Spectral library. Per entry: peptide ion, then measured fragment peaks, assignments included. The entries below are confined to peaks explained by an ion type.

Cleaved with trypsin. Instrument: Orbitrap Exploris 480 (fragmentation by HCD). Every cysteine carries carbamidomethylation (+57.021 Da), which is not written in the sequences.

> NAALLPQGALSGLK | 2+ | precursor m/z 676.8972
101.071 [7] [imm(Q)]
129.102 [15] [y1-H2O]
130.086 [4] [y1-NH3]
147.113 [10] [y1]
158.092 [10] [a2]
186.087 [27] [b2]
199.180 [11] [LL-CO internal]
201.124 [6] [LS internal]
227.175 [13] [LL internal]
229.131 [7] [a3]
257.124 [44] [b3]
353.182 [5] [b4-NH3]
370.208 [40] [b4]
435.756 [6] [y9²⁺]
483.294 [7] [b5]
773.450 [4] [y8]
870.503 [100] [y9]
983.588 [23] [y10]
1096.671 [13] [y11]
1167.709 [6] [y12]
Estimated probability: 99%

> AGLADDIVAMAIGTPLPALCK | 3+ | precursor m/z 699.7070
101.071 [13] [a2]
104.053 [41] [imm(M)]
129.066 [11] [b2]
129.102 [25] [y1-H2O]
147.113 [18] [y1]
159.076 [12] [GT internal]
171.114 [16] [GL internal]
183.149 [21] [PL-CO internal]
211.145 [22] [PL internal]
242.150 [33] [b3]
282.182 [15] [LPA internal]
307.141 [17] [y2]
525.232 [14] [b6-H2O]
588.317 [100] [y5]
656.329 [17] [b7]
798.458 [82] [y7]
826.432 [39] [b9]
938.515 [36] [y9-H2O]
956.525 [38] [y9]
1028.512 [22] [b11]
1051.604 [13] [y10-H2O]
1122.626 [14] [y11-H2O]
1140.656 [19] [y11]
Estimated probability: 99%

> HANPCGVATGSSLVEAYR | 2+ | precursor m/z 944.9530
110.071 [43] [imm(H)]
175.119 [10] [y1]
181.108 [13] [a2]
209.103 [75] [b2]
305.135 [62] [b3-H2O]
306.125 [8] [b3-NH3]
323.146 [73] [b3]
338.182 [3] [y2]
409.219 [8] [y3]
414.179 [3] [PCGV internal]
538.264 [5] [y4]
580.229 [7] [b5]
637.343 [3] [y5]
708.322 [4] [a7]
736.319 [15] [b7]
783.882 [8] [y15²⁺]
807.362 [8] [b8]
837.438 [4] [y7]
840.904 [7] [y16²⁺]
908.399 [6] [b9]
924.478 [3] [y8]
935.944 [9] [prec-H2O²⁺]
936.437 [15] [prec-NH3²⁺]
981.505 [16] [y9]
1082.542 [20] [y10]
1153.583 [36] [y11]
1252.642 [6] [y12]
1309.682 [16] [y13]
1351.649 [3] [b14]
1469.709 [6] [y14]
1480.697 [3] [b15]
1566.754 [100] [y15]
1680.808 [36] [y16]
1751.858 [4] [y17]
Estimated probability: 99%